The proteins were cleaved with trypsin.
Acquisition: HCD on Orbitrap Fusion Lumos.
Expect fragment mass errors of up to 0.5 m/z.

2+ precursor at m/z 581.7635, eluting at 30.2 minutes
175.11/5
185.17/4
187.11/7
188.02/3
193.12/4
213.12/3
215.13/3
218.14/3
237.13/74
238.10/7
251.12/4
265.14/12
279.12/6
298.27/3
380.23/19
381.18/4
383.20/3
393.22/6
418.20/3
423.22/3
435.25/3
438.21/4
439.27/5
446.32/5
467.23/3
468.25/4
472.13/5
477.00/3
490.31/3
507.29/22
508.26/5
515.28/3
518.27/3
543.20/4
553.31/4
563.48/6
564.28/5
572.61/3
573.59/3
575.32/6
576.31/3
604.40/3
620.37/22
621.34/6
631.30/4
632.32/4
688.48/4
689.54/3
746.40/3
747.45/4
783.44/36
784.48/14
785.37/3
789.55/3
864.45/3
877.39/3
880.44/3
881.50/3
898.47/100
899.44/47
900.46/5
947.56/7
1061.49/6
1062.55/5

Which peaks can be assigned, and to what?
m/z 175.11: y1 +R
m/z 393.22: y3 +SM
m/z 507.29: y4 +N
m/z 620.37: y5 +I
m/z 783.44: y6 +Y
m/z 898.47: y7 +D
m/z 1061.49: y8 +Y
m/z 265.14: b2 +TY
m/z 380.23: b3 +D
m/z 543.20: b4 +Y
m/z 490.31: y4-NH3
m/z 880.44: y7-H2O
m/z 237.13: a2
m/z 515.28: a4
m/z 381.18: b3 M+1
m/z 508.26: y4 M+1
m/z 621.34: y5 M+1
m/z 784.48: y6 M+1
m/z 899.44: y7 M+1
m/z 1062.55: y8 M+1

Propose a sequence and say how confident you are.
TYDYINSMR
Confidence: 99%

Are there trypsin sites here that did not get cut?
Zero.

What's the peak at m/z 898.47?
m/z 898.47 corresponds to y7, i.e. the last 7 residues (DYINSMR), charge 1+.

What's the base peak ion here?
The signal at m/z 898.47 is annotated y7: the last 7 residues (DYINSMR), charge 1+.